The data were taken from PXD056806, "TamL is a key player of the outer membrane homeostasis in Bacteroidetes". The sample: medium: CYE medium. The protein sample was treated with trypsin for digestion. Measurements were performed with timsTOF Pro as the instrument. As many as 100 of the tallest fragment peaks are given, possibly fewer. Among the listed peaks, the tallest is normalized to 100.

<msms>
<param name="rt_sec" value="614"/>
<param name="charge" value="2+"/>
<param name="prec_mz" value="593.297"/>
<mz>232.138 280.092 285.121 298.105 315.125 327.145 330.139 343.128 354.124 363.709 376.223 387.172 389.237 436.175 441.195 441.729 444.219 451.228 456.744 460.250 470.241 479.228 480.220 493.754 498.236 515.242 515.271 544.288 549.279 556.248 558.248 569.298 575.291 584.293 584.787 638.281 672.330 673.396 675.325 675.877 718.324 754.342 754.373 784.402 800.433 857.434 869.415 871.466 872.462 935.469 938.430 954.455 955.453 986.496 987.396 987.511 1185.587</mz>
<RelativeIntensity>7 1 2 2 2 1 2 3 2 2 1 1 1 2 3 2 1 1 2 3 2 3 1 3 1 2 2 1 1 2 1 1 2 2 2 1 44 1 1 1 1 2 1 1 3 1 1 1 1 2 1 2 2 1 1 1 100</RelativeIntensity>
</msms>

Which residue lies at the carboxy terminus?
R, that is, arginine.

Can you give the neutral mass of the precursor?
It is 1184.579 Da, since (m/z − 1.00728) × 2 gives that value.

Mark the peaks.
232.138 → y(2)
460.250 → y(4)
672.330 → y(6)
800.433 → y(7)
871.466 → y(8)
315.125 → b(3)
954.455 → b(9)
330.139 → y(3)-NH3
558.248 → y(5)-NH3
298.105 → b(3)-NH3
584.293 → prec-H2O^2+
584.787 → prec-NH3^2+
1185.587 → prec
441.195 → int. PDLD
955.453 → b(9) 13C

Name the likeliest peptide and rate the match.
AENAKPDLDGR (prob. 0.98)

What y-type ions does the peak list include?
y2, y4, y6, y7 and y8.

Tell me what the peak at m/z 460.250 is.
Ion: y(4). m/z: 460.250. Corresponds to the last 4 residues (LDGR), charge 1+.

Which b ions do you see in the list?
b3 and b9.

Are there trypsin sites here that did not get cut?
There are none.